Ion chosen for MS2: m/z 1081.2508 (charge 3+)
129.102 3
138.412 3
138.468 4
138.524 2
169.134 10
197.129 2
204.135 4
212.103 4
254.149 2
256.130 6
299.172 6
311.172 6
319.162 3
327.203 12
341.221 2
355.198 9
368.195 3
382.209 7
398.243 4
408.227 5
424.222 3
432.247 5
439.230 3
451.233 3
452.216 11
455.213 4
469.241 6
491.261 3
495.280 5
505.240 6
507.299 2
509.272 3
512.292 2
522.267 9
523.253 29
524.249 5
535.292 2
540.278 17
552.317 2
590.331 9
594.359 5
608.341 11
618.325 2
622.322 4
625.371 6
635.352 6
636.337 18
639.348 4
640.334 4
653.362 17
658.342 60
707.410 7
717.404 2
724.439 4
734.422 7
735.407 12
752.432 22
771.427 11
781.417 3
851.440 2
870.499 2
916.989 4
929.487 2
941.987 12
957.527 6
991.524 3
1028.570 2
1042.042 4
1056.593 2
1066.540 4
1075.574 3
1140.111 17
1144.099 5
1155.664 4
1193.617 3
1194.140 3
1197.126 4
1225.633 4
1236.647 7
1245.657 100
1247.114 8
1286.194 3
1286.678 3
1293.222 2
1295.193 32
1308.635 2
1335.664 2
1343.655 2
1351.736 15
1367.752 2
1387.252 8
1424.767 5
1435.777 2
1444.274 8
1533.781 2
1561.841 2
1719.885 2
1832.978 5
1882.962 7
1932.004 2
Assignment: TGPVNAIVPNPVTVPSHHGPDVVSVIPELDGK
Probability: 99%
Mods: none
Formula: C145H233N39O45
Precursor error: +5.0 ppm
Assignments: 129.102 y1-18, 169.134 int PV-28, 197.129 int PV, 204.135 y2, 212.103 int PN, 254.149 int GPV, 256.130 b3, 299.172 int NAI, 311.172 int PVN, 319.162 y3, 327.203 a4, 355.198 b4, 368.195 int GPVN, 382.209 int PVNA, 398.243 int VNAI, 408.227 int VPNP, 432.247 y4, 451.233 b5-18, 452.216 b5-17, 455.213 int PELD, 469.241 b5, 509.272 int PNPVT, 522.267 b6-18, 523.253 b6-17, 540.278 b6, 594.359 int PVNAIV, 608.341 int PNPVTV, 625.371 a7, 635.352 b7-18, 636.337 b7-17, 640.334 y6-18, 653.362 b7, 658.342 y6, 724.439 a8, 734.422 b8-18, 735.407 b8-17, 752.432 b8, 771.427 y7, 781.417 y15^2, 870.499 y8, 929.487 b19-17^2, 941.987 y18^2, 957.527 y9, 991.524 y19^2, 1042.042 y20^2, 1056.593 y10, 1075.574 prec-17^3, 1140.111 y22^2, 1155.664 y11, 1197.126 y23^2, 1236.647 y24-18^2, 1245.657 y24^2, 1286.194 y25-18^2, 1286.678 y25-17^2, 1295.193 y25^2, 1351.736 y26^2, 1367.752 y13, 1387.252 y27^2, 1424.767 y14, 1444.274 y28^2, 1882.962 y18

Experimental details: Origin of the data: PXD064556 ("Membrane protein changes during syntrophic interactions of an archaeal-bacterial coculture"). The study covers Nitratidesulfovibrio vulgaris str. Hildenborough and Methanococcus maripaludis S2. Conditions of this sample: treatment: monoculture; material: whole cells; medium: CCMA medium, anaerobic, 37 °C; time: stationary phase. The proteins were cleaved with trypsin. Acquisition details: instrument Orbitrap Exploris 480, fragmentation HCD.